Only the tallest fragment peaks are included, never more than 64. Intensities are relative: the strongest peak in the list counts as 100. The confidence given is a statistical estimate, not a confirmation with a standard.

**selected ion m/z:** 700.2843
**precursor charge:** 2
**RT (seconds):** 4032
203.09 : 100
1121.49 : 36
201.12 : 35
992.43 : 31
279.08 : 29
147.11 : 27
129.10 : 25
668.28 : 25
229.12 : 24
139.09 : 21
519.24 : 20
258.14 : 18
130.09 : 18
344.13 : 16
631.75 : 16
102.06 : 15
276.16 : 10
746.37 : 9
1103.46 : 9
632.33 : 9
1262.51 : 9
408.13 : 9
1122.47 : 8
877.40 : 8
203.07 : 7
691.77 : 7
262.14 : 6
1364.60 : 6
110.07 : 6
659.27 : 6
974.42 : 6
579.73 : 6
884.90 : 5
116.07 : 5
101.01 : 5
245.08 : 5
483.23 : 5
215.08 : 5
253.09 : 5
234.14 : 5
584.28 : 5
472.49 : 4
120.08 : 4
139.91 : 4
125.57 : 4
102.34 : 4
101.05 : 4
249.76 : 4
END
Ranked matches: {"MM[Oxidation]EDMNLNEEK": 0.65, "M[Oxidation]MEDMNLNEEK": 0.35}
Protein: Protein diaphanous homolog 2 (DIAPH2, O60879); Position in protein: 113-123; Species: Homo sapiens; Neutral mass: 1398.554 Da
Marked peaks under the best match: 102.06 = imm(E), 129.10 = y1-H2O, 130.09 = y1-NH3, 147.11 = y1, 215.08 = b2-CH4SO, 258.14 = y2-H2O, 276.16 = y2, 279.08 = b2, 344.13 = b3-CH4SO, 408.13 = b3, 519.24 = y4, 632.33 = y5, 668.28 = prec-CH4SO²⁺, 691.77 = prec-NH3²⁺, 746.37 = y6, 877.40 = y7, 974.42 = y8-H2O, 992.43 = y8, 1103.46 = y9-H2O

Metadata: This one is from Homo sapiens. Peptides were produced with trypsin as the protease. Peptide fragmentation: HCD.